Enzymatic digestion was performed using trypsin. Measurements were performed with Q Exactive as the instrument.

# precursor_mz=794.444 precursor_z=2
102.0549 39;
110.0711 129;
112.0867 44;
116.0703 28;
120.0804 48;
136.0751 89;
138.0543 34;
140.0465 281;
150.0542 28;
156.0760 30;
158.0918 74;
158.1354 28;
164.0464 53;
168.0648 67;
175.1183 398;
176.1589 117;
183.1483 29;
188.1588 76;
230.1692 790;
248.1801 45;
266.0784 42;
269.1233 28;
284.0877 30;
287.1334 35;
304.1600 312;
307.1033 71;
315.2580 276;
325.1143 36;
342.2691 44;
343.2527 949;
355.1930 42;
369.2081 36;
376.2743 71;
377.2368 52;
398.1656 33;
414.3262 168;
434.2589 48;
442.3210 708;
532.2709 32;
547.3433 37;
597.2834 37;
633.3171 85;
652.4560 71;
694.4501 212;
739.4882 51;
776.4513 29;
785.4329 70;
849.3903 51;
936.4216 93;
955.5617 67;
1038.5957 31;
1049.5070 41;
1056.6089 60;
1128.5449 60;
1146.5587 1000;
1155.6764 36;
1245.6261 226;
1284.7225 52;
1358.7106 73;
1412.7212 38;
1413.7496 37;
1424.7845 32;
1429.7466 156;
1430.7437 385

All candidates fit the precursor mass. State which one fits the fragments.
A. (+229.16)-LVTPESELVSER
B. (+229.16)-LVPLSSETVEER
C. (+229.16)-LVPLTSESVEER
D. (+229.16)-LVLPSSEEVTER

Selected: B, (+229.16)-LVPLSSETVEER.

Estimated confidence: 0.99
Peak annotations:
y10: 1146.5587
b1: 343.2527
intact tag: 230.1692
b2: 442.3210
y1: 175.1183
y2: 304.1600
a1: 315.2580
y11: 1245.6261
a2: 414.3262
y8: 936.4216
y5: 633.3171
y1-NH3: 158.0918
b4: 652.4560
precursor-H2O^2: 785.4329
b7: 955.5617
b8: 1056.6089
y10-H2O: 1128.5449
b10: 1284.7225
y7: 849.3903
b5: 739.4882
imm. R-NH3: 112.0867
y9: 1049.5070
imm. E: 102.0549
b11: 1413.7496
b9: 1155.6764
y2-NH3: 287.1334
y4: 532.2709
b8-H2O: 1038.5957